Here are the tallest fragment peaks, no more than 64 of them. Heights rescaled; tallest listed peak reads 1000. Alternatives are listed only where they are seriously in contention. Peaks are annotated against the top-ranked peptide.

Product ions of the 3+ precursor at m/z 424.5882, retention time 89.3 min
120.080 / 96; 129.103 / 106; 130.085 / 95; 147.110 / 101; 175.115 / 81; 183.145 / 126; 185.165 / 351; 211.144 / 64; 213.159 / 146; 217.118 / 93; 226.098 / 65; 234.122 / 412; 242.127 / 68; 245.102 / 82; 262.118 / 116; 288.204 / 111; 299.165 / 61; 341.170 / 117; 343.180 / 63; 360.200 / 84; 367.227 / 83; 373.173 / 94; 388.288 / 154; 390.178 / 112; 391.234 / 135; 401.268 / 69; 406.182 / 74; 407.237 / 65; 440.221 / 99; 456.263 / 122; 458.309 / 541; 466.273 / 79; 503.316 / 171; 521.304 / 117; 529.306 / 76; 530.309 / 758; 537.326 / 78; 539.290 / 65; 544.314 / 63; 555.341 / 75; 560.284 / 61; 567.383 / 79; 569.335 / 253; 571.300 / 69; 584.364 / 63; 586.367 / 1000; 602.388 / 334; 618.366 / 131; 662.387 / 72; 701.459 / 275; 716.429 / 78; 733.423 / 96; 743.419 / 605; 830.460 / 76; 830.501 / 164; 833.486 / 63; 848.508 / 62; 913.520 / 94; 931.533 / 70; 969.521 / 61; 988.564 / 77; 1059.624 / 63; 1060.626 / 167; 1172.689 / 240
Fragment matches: 388.288 = y3 +KIK, 503.316 = y4 +D, 602.388 = y5 +V, 701.459 = y6 +V, 830.501 = y7 +E, 931.533 = y8 +T, 466.273 = y8²⁺, 988.564 = y9 +G, 1059.624 = y10 +A, 530.309 = y10²⁺, 1172.689 = y11 +I, 213.159 = b2 +VI, 571.300 = b6, 129.103 = y1-H2O, 130.085 = y1-NH3, 407.237 = y7-NH3²⁺, 913.520 = y8-H2O, 521.304 = y10-H2O²⁺, 185.165 = a2
First choice: VIAGTEVVDKIK
Confidence: high, 99%
Calculated monoisotopic mass: 1270.7497 Da
Mass error: -5.4 ppm
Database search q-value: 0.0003
Residues the ladder does not order: K10-K12

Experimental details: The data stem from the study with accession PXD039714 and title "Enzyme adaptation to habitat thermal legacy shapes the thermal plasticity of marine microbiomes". Sample details: organism: marine sediment microbial community; material: marine sediment proteome. The protease used was trypsin. Source instrument: TripleTOF 5600.